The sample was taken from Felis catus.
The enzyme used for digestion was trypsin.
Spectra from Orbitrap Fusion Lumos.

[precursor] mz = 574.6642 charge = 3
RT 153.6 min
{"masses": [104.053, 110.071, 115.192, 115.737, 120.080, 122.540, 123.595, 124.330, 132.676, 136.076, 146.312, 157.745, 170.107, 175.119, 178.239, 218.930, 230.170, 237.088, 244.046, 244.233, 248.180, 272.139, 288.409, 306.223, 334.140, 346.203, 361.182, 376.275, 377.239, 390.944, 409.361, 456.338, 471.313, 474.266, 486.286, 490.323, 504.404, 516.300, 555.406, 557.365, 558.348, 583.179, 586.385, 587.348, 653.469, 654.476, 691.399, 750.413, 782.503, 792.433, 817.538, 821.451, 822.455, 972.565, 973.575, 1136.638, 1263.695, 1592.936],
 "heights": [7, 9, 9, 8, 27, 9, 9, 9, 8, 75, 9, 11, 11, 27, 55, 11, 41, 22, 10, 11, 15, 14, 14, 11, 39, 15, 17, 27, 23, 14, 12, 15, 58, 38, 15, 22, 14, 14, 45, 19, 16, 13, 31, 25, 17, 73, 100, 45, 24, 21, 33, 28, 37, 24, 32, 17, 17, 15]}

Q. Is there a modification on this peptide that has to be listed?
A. Yes, it carries a TMT 6/10/11-plex tag on the N-terminus.

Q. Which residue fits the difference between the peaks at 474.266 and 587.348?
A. Spacing 113.082 -> leucine or isoleucine (L/I), residue mass 113.084.

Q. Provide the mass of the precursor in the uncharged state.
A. A neutral mass of 1720.971 Da follows from (m/z − 1.00728) × 3.

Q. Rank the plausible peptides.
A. {"(+229.16)-LQYGPLAYILGER": "99%"}

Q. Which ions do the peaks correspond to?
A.
136.076	immonium Y
175.119	y1
230.170	intact tag
361.182	y3
471.313	b2
474.266	y4
516.300	y9 2+
587.348	y5
691.399	b4
750.413	y6
821.451	y7
972.565	b7